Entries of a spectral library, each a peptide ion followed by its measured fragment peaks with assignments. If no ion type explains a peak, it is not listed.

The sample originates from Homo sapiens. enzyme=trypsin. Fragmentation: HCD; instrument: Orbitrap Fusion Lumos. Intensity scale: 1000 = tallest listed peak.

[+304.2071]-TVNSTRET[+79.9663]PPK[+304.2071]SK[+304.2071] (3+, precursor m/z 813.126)
588.320:1000 b8-H3PO4²⁺
1175.632:865 b8-H3PO4
1164.758:616 y5
780.467:381 precursor-H3PO4³⁺
582.883:303 y5²⁺
305.214:259 whole tag
1067.706:136 y4
451.319:110 y1
505.329:96 b2
482.280:82 b6²⁺
546.802:74 b7²⁺
406.262:71 b1
538.353:71 y2
Assignment confidence: 99%

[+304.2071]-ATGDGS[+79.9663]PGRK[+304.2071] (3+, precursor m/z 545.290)
512.631:1000 precursor-H3PO4³⁺
381.251:903 y4²⁺
444.273:890 y6-H3PO4²⁺
305.214:795 whole tag
649.347:621 b4
451.320:606 y1
775.390:400 b6-H3PO4
376.251:226 b1
647.415:191 y3-NH3
112.087:186 imm(R-NH3)
304.213:148 y2²⁺
Assignment confidence: 99%

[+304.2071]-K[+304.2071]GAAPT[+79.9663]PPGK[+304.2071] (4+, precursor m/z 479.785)
468.810:1000 b4²⁺
605.394:592 y3
433.291:541 b3²⁺
451.320:367 y1
305.215:339 whole tag
508.341:287 y2
558.855:160 b6-H3PO4²⁺
397.773:129 b2²⁺
303.201:128 y3²⁺
351.727:83 y4²⁺
702.447:52 y4
369.262:33 b1²⁺
Assignment confidence: 99%